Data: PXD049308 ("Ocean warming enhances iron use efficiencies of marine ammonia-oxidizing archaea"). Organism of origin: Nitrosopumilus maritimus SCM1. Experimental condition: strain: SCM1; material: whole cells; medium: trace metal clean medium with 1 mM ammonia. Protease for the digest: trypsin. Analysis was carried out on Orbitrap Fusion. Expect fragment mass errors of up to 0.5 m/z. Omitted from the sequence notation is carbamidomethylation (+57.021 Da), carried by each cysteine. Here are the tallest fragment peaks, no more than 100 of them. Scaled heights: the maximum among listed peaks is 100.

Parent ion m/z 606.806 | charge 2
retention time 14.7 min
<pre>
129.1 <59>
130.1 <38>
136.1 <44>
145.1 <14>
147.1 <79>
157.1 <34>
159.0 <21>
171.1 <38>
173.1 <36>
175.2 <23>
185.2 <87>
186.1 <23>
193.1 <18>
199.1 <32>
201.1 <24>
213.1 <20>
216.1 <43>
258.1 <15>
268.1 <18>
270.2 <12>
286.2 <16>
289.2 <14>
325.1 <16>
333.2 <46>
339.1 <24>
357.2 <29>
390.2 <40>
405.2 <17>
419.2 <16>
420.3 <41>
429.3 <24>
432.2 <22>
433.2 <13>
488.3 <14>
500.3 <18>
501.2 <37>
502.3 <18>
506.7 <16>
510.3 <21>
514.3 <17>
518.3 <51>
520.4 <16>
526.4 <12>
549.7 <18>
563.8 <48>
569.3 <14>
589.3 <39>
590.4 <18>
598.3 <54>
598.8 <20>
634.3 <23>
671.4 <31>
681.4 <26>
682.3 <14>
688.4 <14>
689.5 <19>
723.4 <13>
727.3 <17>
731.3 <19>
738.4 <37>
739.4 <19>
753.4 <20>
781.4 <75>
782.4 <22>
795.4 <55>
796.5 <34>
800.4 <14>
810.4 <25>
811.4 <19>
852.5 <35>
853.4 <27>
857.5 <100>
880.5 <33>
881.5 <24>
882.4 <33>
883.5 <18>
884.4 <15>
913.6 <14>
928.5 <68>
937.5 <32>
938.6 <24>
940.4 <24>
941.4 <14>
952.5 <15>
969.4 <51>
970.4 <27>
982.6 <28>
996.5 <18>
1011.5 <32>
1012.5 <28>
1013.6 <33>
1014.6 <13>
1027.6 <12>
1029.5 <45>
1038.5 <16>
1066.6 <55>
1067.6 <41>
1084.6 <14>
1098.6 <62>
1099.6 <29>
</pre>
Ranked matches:
#1 RFDGSAFVGEK | 99%
Modified residues: none | Molecular formula: C54H81N15O17 | Intensity explained: 19% | Bond coverage: 6 of 10 | Neutral mass: 1211.597 Da | Order taken from the database: R1-D3, G4-A6
Annotation:
129.1,a1 or y1-H2O
147.1,y1
286.2,b2-H2O
333.2,y3
419.2,b3
432.2,y4
634.3,b6
781.4,b7
782.4,b7 isotope
880.5,b8
937.5,b9
938.6,b9 isotope
1038.5,y10-H2O or a10
1066.6,b10
1067.6,b10 isotope